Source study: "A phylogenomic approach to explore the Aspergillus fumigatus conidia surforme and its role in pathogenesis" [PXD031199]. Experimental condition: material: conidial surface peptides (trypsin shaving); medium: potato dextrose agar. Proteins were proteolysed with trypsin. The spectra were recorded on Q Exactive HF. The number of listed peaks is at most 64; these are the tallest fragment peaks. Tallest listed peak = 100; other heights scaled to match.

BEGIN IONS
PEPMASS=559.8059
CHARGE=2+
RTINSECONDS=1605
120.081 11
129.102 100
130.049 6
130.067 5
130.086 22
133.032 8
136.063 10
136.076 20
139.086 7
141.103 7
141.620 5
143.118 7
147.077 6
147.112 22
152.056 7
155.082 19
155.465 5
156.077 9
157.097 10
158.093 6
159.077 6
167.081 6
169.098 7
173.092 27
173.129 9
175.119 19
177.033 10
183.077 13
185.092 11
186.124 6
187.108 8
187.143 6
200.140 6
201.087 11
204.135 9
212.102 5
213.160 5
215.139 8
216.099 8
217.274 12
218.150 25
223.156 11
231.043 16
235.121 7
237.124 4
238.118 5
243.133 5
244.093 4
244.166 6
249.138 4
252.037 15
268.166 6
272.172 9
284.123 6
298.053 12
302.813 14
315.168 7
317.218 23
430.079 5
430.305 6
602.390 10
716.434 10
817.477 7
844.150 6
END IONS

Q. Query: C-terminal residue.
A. Lysine, written K.

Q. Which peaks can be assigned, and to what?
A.
147.11: y1 +K
218.15: y2 +A
317.22: y3 +V
430.31: y4 +I
602.39: y6 +AT
716.43: y7 +N
817.48: y8 +T
201.09: b2 +EA
129.10: y1-H2O
130.09: y1-NH3
200.14: y2-H2O
183.08: b2-H2O
284.12: b3-H2O
173.09: a2

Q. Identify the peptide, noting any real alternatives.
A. EATTNATIVAK
Reliability: high, 99%

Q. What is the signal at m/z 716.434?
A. m/z 716.434, ion y7, the last 7 residues (NATIVAK), charge 1+.

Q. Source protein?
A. cystathionine gamma-lyase (CNMCM8927_009687, A0AAN6BM41, Aspergillus lentulus), residues 269 to 279; number of other genes with the same peptide: 2.